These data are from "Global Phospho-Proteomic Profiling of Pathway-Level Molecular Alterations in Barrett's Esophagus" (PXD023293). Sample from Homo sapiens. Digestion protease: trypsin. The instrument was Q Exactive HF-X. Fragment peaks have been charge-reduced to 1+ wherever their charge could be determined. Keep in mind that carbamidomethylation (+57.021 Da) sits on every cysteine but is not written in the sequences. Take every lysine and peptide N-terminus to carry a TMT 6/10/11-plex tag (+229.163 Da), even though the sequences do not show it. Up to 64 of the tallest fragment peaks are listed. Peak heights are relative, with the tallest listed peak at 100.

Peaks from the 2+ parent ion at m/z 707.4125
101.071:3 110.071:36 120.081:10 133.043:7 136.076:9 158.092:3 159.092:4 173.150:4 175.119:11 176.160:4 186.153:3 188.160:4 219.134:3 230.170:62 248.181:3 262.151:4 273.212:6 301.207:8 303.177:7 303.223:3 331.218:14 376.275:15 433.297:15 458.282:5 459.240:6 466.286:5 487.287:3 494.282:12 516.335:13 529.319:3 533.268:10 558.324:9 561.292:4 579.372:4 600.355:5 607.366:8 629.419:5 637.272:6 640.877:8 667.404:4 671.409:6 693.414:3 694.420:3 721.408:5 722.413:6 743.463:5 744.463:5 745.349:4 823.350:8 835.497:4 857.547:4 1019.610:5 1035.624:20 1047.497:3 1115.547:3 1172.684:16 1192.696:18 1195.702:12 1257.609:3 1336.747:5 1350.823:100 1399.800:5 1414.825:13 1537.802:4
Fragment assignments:
376.28: y1 +K
433.30: y2 +G
693.41: y4 +LM[+15.9949]
331.22: b1 +T
494.28: b2 +Y
607.37: b3 +L
721.41: b4 +N
516.34: y3-CH4SO
629.42: y4-CH4SO
743.46: y5-CH4SO
1019.61: y7-CH4SO
303.22: a1
466.29: a2
579.37: a3
136.08: immonium Y
230.17: whole tag
Candidate sequences:
- TYLNLM[+15.9949]GK (0.99)
Mods: oxidation on M6
Calculated mass: 1412.8103 Da
Mass error: +0.1 ppm
Explained intensity: 30%
Backbone bonds with an ion: 6 of 7
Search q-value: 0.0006
Protein: Plakophilin-1 (PKP1, Q13835)
Protein positions: 551-558
Precursor neutral mass: 1412.810 Da
Residues the ladder does not order: L5-M6